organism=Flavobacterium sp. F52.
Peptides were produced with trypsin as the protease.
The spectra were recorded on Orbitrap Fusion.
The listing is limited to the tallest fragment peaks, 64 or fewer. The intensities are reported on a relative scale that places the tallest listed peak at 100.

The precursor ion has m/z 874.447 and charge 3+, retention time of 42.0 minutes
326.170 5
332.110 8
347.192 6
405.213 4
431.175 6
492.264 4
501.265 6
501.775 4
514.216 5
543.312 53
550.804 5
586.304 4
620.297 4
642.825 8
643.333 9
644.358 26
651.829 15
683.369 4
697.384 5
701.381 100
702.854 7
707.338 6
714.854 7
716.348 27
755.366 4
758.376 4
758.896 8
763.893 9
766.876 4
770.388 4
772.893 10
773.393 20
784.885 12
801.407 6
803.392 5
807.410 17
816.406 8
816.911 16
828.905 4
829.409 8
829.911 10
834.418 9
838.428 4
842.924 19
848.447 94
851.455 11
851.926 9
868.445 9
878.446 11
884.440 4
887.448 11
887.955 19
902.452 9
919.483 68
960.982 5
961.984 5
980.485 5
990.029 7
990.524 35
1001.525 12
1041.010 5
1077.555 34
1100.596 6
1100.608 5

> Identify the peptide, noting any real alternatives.
FEKPIDATVVSDELSAAFGTPVEAK (99%)

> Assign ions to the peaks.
{"326.17": "internal PID", "332.11": "internal SDE", "347.19": "y3", "405.21": "b3", "431.18": "internal VSDE", "492.26": "b9-H2O(2+)", "501.27": "b9(2+)", "543.31": "y5", "550.80": "b10(2+)", "642.83": "b12-H2O(2+)", "643.33": "b12-H2O(2+) M+1", "644.36": "y6", "651.83": "b12(2+)", "683.37": "y7-H2O", "701.38": "y7", "707.34": "b13-H2O(2+)", "716.35": "b13(2+)", "763.89": "b14-H2O(2+)", "772.89": "b14(2+)", "801.41": "b7", "807.41": "b15-H2O(2+)", "816.41": "b15(2+)", "816.91": "b15(2+) M+1", "842.92": "b16-H2O(2+)", "848.45": "y8", "851.93": "b16(2+)", "868.45": "precursor-H2O(3+)", "878.45": "b17-H2O(2+)", "884.44": "b8-H2O", "887.45": "b17(2+)", "887.96": "b17(2+) M+1", "902.45": "b8", "919.48": "y9", "960.98": "b18(2+)", "980.49": "b19-H2O(2+)", "990.52": "y10", "1001.53": "b9", "1077.56": "y11", "1100.60": "b10"}